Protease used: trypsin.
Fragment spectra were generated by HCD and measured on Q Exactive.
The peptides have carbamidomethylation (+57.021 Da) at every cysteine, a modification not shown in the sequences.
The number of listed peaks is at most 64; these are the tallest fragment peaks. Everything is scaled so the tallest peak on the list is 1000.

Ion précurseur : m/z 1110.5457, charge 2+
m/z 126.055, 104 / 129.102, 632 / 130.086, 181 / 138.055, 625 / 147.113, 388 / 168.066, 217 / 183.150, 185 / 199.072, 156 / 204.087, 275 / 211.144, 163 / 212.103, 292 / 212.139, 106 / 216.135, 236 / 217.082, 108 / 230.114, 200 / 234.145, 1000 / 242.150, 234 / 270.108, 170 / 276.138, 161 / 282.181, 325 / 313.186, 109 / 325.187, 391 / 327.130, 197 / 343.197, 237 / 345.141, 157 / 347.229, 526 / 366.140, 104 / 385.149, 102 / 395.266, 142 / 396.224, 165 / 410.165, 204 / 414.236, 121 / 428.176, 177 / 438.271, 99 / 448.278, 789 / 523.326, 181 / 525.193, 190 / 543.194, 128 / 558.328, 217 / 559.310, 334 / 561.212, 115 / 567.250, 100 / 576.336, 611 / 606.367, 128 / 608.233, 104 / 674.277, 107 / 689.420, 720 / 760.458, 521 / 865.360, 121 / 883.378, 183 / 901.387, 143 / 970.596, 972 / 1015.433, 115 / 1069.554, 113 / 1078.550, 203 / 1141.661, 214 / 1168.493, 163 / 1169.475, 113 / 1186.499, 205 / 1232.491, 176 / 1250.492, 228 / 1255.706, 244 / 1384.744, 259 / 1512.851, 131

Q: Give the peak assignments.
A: 147.113: y1 +K, 234.145: y2 +S, 347.229: y3 +L, 448.278: y4 +T, 576.336: y5 +Q, 689.420: y6 +L, 760.458: y7 +A, 970.596: y9 +PL, 1141.661: y11 +GN, 1255.706: y12 +N, 1384.744: y13 +E, 1512.851: y14 +K, 217.082: b2 +ES, 345.141: b4 +AG, 561.212: b6 +TD, 1250.492: b12, 674.277: b13++ +P, 129.102: y1-H2O, 130.086: y1-NH3, 216.135: y2-H2O, 558.328: y5-H2O, 559.310: y5-NH3, 199.072: b2-H2O, 270.108: b3-H2O, 327.130: b4-H2O, 428.176: b5-H2O, 901.387: b9-CH4SO, 1015.433: b10-CH4SO, 1186.499: b12-CH4SO, 1232.491: b12-H2O, 1078.550: precursor-CH4SO++, 183.150: int. PL-CO, 211.144: int. PL, 212.103: int. NP, 230.114: int. QT, 242.150: int. LQ, 276.138: int. M(+15.99)K, 282.181: int. PLA, 313.186: int. ALQ, 325.187: int. NPL, 343.197: int. LQT, 395.266: int. PLAL, 396.224: int. NPLA, 414.236: int. ALQT, 523.326: int. PLALQ

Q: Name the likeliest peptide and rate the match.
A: ESAGTDM(+15.99)KENGNPLALQTLSK (near certain)

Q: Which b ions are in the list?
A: b2, b4, b6, b12 and b13.